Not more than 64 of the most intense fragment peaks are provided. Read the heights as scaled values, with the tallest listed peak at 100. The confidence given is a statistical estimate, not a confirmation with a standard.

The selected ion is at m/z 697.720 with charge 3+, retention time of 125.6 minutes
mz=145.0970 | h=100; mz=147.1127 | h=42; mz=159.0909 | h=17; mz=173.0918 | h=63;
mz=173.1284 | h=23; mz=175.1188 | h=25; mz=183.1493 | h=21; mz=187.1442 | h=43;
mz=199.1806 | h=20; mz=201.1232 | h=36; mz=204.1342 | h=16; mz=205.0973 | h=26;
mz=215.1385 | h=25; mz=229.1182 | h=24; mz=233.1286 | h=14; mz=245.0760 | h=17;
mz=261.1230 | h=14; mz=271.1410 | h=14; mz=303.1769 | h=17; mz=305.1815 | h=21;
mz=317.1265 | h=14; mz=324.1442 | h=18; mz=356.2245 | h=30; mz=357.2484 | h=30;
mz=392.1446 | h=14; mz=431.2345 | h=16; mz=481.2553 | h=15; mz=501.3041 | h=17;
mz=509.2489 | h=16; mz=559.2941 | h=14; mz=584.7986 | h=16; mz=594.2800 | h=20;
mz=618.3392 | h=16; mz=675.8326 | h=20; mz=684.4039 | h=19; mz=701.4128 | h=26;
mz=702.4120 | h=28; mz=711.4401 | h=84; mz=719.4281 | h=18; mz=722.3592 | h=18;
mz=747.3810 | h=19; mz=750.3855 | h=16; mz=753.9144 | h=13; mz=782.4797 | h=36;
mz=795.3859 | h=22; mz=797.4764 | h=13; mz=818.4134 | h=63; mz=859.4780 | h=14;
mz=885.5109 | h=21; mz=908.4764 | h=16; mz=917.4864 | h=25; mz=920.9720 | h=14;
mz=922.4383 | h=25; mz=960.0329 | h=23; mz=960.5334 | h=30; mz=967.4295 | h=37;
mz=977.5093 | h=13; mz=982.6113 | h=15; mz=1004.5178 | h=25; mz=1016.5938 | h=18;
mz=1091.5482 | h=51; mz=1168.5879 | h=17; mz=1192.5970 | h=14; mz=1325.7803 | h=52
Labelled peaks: y1 +K = 147.1127, y3 +PL = 357.2484, y5 +GS = 501.3041, y7 +PL = 711.4401, y7++ = 356.2245, y8 +A = 782.4797, y13 = 1325.7803, y18++ = 960.0329, b2 +TA = 173.0918, b10-H2O = 1091.5482, b11-H2O = 1192.5970, a2 = 145.0970, internal NGV = 271.1410, internal HPFV = 481.2553, immonium W = 159.0909, y18++ 13C = 960.5334
Candidates:
1. TANGVWHPFVTVAPLGSPLK, 0.90
Chemical formula: C99H151N25O25
Matched intensity: 38%
Bond coverage: 7 of 19
Organism: Homo sapiens
Neutral mass: 2090.138 Da
Likely interfering peptide: FGVSSVAEAMALGR, charge 2, m/z 697.85; its peaks: y1 = 175.1188, b2 = 205.0973, y6 = 618.3392, y7 = 747.3810, y9 = 917.4864, y10 = 1004.5178

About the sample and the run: Species in the dataset: Homo sapiens and Mus musculus. The proteins had been digested by trypsin. Source instrument: Q Exactive.